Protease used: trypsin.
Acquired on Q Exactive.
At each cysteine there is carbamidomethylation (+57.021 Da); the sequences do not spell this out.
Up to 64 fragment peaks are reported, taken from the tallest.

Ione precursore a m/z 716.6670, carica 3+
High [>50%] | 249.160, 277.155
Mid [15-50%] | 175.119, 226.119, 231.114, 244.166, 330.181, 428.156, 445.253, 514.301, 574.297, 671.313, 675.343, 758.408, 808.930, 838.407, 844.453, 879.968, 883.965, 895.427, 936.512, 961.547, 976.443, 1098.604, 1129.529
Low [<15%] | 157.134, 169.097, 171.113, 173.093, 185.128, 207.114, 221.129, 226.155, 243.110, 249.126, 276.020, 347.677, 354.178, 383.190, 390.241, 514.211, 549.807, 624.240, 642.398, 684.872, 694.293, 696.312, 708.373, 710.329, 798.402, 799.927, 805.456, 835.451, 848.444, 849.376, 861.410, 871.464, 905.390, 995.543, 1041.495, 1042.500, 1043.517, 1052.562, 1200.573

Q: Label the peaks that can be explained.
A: b(2)+ 173.093; y(1)+ 175.119; y(4)+ 445.253; y(5)+ 574.297; b(5)+ 624.240; y(6)+ 675.343; y(7)+ 838.407; y(8)+ 895.427; y(9)+ 1042.500; y(10)+ 1129.529; y(11)+ 1200.573

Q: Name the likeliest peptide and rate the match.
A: ATYCQPQVASFGYTEAQAR, probability 99%
Another precursor seems to contribute: YLLAATFGNVHGVYKPGNVK [z=3] - b(2)+ 277.155; b(3)+ 390.241; y(5)+ 514.301; y(6)+ 642.398; y(7)+ 805.456; y(9)+ 961.547; y(10)+ 1098.604